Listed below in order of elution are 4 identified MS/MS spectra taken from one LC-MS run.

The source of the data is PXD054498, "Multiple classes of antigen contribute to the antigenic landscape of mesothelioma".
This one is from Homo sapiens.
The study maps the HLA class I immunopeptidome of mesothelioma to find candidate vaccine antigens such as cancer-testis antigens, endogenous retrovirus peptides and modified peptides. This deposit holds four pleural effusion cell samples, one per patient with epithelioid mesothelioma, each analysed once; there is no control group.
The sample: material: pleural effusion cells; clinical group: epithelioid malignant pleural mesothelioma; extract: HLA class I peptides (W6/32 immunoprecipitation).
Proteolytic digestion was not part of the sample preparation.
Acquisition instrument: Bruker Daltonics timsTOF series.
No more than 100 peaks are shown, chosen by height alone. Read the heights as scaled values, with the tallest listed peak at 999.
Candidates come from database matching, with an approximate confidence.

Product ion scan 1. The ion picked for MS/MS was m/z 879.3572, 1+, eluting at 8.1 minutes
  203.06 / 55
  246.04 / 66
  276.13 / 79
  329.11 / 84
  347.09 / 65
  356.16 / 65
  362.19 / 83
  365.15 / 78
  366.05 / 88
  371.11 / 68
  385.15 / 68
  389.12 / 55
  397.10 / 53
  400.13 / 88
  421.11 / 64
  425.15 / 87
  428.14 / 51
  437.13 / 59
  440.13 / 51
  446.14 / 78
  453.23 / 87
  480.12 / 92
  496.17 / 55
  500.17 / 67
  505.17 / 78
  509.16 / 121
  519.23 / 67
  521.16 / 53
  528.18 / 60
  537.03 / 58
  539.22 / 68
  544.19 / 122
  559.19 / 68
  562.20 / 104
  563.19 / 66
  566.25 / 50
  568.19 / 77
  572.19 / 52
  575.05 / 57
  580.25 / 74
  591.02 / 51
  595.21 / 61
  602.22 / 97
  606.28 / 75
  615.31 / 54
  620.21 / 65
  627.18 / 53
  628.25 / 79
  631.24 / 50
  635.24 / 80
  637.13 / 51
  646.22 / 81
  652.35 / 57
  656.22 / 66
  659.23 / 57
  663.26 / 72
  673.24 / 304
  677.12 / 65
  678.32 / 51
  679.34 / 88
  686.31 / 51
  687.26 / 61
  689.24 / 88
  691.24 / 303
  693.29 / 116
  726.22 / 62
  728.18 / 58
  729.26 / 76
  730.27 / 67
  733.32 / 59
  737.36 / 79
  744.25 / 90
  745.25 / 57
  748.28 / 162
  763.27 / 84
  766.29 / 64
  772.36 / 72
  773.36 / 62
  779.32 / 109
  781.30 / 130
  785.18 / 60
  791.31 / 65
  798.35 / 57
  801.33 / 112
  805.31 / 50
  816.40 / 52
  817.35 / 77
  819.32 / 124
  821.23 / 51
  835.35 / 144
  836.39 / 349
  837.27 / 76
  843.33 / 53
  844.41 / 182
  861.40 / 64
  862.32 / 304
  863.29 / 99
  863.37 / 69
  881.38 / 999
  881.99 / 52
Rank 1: GESSDSGAGL [very high]
Intensity explained: 17%
Fragment ions: {"673.24": "b8-H2O+", "862.32": "precursor-NH3+", "691.24": "b8+", "748.28": "b9+", "693.29": "y8+", "602.22": "b7-H2O+", "606.28": "y7+", "519.23": "y6+", "563.19": "b6+", "620.21": "b7+"}

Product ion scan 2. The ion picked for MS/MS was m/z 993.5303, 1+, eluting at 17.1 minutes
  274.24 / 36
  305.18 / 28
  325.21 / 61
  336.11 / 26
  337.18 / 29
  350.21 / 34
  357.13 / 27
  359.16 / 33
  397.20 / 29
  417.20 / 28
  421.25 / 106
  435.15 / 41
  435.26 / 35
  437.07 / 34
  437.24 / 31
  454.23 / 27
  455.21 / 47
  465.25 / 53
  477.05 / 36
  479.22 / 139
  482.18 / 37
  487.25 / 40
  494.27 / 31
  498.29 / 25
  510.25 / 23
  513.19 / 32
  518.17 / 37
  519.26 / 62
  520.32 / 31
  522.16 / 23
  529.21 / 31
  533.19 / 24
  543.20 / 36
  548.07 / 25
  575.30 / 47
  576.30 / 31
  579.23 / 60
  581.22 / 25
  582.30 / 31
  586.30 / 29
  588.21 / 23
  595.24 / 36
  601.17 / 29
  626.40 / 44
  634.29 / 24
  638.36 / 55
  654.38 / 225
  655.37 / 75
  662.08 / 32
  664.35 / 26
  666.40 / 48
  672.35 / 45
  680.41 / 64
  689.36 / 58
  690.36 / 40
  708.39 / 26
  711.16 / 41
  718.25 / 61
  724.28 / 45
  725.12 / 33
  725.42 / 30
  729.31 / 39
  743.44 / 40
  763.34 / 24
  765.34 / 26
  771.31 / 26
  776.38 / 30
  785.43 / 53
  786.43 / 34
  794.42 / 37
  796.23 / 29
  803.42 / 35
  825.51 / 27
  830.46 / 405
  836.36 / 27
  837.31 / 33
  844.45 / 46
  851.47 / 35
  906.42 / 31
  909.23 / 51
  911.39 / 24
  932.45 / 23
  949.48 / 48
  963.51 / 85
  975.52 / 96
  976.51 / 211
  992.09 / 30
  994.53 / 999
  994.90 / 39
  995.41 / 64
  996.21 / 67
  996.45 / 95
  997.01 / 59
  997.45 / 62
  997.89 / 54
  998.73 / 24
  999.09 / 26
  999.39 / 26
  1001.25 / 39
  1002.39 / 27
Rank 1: VTSPIRASY [high]
Intensity explained: 16%
Fragment ions: {"654.38": "b6+", "976.51": "precursor-NH3+", "479.22": "y4-NH3+", "975.52": "precursor-H2O+", "689.36": "y6-NH3+", "626.40": "a6+", "690.36": "y6-NH3+ isotope", "776.38": "y7-NH3+", "725.42": "b7+", "708.39": "b7-NH3+", "498.29": "b5+"}

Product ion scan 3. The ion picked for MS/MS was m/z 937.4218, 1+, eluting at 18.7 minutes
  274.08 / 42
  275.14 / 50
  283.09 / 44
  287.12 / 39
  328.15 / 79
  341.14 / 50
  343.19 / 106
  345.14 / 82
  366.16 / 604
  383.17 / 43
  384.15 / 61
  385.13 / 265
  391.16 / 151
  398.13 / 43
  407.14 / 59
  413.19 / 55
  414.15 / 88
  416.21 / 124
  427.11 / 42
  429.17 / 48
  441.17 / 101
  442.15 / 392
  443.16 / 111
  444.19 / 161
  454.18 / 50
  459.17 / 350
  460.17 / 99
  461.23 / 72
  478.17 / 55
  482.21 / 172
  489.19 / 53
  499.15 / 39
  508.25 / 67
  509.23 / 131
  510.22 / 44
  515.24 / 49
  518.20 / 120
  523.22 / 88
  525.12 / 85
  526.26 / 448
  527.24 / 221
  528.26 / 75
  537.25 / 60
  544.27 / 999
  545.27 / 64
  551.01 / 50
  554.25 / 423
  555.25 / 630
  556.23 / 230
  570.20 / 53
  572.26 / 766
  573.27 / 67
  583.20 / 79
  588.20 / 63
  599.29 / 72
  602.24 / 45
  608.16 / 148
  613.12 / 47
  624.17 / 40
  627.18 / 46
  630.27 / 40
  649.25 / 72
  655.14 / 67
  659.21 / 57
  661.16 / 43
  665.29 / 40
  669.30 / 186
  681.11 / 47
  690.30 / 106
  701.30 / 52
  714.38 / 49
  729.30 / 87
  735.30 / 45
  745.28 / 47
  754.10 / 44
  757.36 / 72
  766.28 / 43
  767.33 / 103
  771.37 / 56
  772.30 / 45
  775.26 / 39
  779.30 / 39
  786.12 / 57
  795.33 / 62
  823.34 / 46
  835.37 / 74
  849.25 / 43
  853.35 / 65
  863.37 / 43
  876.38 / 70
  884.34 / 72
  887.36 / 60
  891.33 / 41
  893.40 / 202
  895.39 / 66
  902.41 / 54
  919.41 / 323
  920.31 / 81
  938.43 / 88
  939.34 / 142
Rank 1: QTDGGIPSY [very high]
Intensity explained: 48%
Fragment ions: {"544.27": "a6+", "572.26": "b6+", "555.25": "b6-NH3+", "366.16": "y3+", "554.25": "b6-H2O+", "442.15": "b5-NH3+", "459.17": "b5+", "919.41": "precursor-H2O+", "385.13": "b4-NH3+", "669.30": "b7+", "443.16": "b5-NH3+ isotope", "690.30": "y7-H2O+", "441.17": "b5-H2O+", "460.17": "b5+ isotope", "345.14": "b3+", "461.23": "y4-H2O+", "573.27": "b6+ isotope", "545.27": "a6+ isotope", "384.15": "b4-H2O+"}

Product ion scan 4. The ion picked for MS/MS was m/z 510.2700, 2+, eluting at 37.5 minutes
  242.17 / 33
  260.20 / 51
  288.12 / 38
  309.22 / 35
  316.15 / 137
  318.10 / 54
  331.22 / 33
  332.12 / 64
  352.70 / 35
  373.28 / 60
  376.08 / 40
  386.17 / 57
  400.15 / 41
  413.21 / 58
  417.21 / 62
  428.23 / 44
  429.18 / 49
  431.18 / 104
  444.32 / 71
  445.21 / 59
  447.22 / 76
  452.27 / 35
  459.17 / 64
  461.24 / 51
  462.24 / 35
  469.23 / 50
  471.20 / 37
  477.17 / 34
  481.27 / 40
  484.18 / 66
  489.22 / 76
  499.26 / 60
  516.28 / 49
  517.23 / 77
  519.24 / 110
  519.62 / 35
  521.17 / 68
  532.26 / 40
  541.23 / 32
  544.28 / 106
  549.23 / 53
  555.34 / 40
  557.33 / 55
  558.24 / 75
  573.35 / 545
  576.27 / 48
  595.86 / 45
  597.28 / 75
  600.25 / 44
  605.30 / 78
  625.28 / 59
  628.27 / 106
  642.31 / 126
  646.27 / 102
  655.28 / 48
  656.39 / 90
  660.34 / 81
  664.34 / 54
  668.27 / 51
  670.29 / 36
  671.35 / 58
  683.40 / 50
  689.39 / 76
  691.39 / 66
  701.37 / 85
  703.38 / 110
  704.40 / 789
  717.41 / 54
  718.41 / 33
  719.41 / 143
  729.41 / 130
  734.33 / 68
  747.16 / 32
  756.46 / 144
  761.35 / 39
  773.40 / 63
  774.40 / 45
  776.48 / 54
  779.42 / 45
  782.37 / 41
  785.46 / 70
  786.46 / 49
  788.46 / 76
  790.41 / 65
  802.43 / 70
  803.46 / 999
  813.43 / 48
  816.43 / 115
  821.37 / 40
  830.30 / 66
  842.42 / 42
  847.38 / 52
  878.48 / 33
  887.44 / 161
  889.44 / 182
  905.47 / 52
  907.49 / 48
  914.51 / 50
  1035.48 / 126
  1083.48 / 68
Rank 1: SEVMEALKL [very high]
Intensity explained: 36%
Fragment ions: {"803.46": "y7+", "704.40": "y6+", "573.35": "y5+", "316.15": "b3+", "444.32": "y4+", "785.46": "y7-H2O+", "332.12": "int. MEA", "373.28": "y3+", "445.21": "int. MEAL", "260.20": "y2+", "914.51": "y8-H2O+", "786.46": "y7-H2O+ isotope", "429.18": "b4-H2O+", "555.34": "y5-H2O+", "352.70": "y6++"}